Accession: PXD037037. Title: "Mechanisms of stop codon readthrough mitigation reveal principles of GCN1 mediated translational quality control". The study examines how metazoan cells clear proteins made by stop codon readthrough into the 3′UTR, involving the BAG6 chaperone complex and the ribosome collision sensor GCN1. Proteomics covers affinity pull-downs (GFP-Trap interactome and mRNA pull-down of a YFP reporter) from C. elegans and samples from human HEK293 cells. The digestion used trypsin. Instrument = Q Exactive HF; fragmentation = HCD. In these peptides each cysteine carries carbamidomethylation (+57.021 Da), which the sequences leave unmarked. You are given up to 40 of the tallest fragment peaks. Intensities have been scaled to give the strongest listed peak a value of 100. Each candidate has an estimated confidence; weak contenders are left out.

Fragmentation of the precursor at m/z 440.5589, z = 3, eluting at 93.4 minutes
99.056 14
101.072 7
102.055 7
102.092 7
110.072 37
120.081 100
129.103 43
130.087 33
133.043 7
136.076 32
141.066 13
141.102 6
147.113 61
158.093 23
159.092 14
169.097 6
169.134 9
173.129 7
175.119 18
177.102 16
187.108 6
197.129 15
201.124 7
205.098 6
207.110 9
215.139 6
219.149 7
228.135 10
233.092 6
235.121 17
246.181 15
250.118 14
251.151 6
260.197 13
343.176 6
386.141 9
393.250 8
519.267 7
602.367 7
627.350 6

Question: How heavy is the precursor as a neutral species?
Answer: Take the m/z, subtract 1.00728, multiply what remains by 3, and you get 1318.655 Da.

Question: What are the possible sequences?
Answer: NAPHICSFFVK
Probability correct: 99%

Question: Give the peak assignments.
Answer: 110.072 imm(H) | 120.081 imm(F) | 129.103 y1-H2O | 130.087 y1-NH3 | 133.043 imm(C(cam)) | 141.102 internal AP-CO | 147.113 y1 | 158.093 a2 | 169.097 internal AP | 197.129 y3++ | 235.121 internal PH | 246.181 y2 | 251.151 internal HI | 393.250 y3 | 519.267 y8++ | 627.350 y5

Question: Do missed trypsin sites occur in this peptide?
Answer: No missed cleavages.

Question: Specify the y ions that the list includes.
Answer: y1, y2, y3, y5 and y8.

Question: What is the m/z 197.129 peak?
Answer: m/z 197.129: y3++, the last 3 residues (FVK), charge 2+.

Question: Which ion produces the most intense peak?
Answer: The peak at m/z 120.081 is the ion imm(F), which here means the immonium ion of phenylalanine.